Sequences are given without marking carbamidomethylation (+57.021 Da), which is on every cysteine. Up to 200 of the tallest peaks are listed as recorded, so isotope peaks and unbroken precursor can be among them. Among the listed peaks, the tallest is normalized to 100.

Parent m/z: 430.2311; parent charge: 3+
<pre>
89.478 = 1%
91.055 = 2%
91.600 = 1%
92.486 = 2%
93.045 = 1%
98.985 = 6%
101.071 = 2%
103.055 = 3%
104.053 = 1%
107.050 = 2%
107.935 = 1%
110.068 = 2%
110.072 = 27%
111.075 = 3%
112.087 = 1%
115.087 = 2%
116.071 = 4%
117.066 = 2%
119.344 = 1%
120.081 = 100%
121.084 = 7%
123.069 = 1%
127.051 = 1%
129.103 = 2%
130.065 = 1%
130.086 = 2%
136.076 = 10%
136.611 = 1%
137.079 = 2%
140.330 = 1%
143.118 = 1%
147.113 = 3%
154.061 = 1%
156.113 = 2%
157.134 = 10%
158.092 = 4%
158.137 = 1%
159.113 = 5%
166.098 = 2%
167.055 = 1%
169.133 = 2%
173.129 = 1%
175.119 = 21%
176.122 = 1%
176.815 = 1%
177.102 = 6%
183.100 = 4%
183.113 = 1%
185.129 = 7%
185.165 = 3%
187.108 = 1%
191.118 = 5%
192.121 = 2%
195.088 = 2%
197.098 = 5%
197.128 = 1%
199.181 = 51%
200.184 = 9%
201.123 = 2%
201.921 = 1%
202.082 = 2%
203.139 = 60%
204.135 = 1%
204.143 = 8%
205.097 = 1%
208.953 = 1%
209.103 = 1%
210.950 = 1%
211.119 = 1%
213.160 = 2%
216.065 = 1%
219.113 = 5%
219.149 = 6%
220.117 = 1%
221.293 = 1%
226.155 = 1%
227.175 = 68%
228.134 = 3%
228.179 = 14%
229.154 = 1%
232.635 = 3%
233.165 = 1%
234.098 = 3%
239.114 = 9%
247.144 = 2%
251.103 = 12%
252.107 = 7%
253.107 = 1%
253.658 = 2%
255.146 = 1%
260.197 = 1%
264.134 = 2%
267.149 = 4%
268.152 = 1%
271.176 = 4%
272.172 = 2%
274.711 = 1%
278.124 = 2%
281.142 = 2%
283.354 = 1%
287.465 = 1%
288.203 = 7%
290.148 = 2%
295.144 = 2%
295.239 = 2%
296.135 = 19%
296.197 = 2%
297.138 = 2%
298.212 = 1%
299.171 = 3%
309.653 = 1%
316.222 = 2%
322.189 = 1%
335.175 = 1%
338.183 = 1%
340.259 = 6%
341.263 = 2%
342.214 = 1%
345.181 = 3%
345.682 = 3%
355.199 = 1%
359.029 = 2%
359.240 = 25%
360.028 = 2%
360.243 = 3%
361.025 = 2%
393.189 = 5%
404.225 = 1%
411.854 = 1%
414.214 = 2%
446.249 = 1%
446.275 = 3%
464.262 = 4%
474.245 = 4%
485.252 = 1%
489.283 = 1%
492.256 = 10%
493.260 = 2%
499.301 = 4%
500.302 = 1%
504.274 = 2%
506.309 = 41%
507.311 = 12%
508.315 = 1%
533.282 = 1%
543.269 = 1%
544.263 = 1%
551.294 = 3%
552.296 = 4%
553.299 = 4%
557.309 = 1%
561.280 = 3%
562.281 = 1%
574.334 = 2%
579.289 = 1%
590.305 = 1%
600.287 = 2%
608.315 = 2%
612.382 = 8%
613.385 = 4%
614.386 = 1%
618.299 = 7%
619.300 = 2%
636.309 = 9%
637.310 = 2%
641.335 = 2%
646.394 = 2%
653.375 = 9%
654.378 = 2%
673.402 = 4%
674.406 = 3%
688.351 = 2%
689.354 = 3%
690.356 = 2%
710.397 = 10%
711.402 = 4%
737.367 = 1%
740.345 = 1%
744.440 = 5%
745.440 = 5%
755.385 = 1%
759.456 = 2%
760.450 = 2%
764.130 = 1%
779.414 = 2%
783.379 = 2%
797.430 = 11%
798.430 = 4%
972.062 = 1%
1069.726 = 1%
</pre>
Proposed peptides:
1. HTGPVSGFFALR	99%
Chemical formula: C60H89N17O15
Error: -0.7 ppm
Cleavages seen: 10 of 11
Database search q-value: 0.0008
Observed mass: 1287.671 Da
Cleavage: one end was not made by the enzyme
Ion assignments:
175.119: y1 +R
288.203: y2 +L
359.240: y3 +A
506.309: y4 +F
253.658: y4(2+)
653.375: y5 +F
710.397: y6 +G
797.430: y7 +S
239.114: b2 +HT
296.135: b3 +G
393.189: b4 +P
197.098: b4(2+)
492.256: b5 +V
579.289: b6 +S
290.148: b6(2+)
636.309: b7 +G
783.379: b8 +F
158.092: y1-NH3
271.176: y2-NH3
342.214: y3-NH3
489.283: y4-NH3
779.414: y7-H2O
278.124: b3-H2O
474.245: b5-H2O
561.280: b6-H2O
281.142: b6-H2O(2+)
618.299: b7-H2O
309.653: b7-H2O(2+)
211.119: a2
464.262: a5
551.294: a6
608.315: a7
755.385: a8
157.134: internal AL-CO
159.113: internal VS-CO
169.133: internal PV-CO
177.102: internal GF-CO
185.129: internal AL
187.108: internal VS
191.118: internal FA-CO
197.128: internal PV
205.097: internal GF
219.113: internal FA
267.149: internal FF-CO
295.144: internal FF
355.199: internal TGPV
110.072: imm(H)
112.087: imm(R-NH3)
120.081: imm(F)
111.075: imm(H) M+1
121.084: imm(F) M+1
158.137: internal AL-CO M+1
176.122: y1 M+1
220.117: internal FA M+1
268.152: internal FF-CO M+1
297.138: b3 M+1
360.243: y3 M+1
493.260: b5 M+1
507.311: y4 M+1
508.315: y4 M+2
562.281: b6-H2O M+1
619.300: b7-H2O M+1
637.310: b7 M+1
654.378: y5 M+1
711.402: y6 M+1
798.430: y7 M+1

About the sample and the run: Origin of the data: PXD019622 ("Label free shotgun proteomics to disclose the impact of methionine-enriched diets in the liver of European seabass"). The sample originates from Dicentrarchus labrax. Conditions of this sample: material: liver; time: 85 days of feeding. The digesting enzyme was trypsin. Instrument: Q Exactive.